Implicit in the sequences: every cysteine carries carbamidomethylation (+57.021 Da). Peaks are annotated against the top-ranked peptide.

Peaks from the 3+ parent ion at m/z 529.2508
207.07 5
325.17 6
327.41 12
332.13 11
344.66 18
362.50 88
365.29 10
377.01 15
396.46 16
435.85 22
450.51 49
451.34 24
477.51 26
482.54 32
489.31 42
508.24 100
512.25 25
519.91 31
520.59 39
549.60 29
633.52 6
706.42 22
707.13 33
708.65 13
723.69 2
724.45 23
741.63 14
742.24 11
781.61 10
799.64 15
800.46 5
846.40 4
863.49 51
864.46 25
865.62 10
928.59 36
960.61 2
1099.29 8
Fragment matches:
362.50 → y6++
477.51 → y8++
489.31 → y4
549.60 → b9++
706.42 → b12++
846.40 → b7-NH3
863.49 → b7
864.46 → b7 M+1
960.61 → b8
Matches:
- M(ox)REAETEPHEGKR	good, 90%
Molecular formula: C63H104N22O24S | Theoretical neutral mass: 1584.7315 Da | Mass error: -0.6 ppm | Share of listed intensity explained: 33% | Species: Homo sapiens | Observed mass: 1584.731 Da

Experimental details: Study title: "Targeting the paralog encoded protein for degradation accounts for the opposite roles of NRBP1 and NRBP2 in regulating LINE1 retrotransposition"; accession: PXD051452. The biological material was derived from Homo sapiens. The sample: strain: MCF-7; material: cells; extract: immunoprecipitate, in-gel trypsin digest. The protein sample was treated with trypsin for digestion. MS2 resolution: low (0.5 m/z tolerance).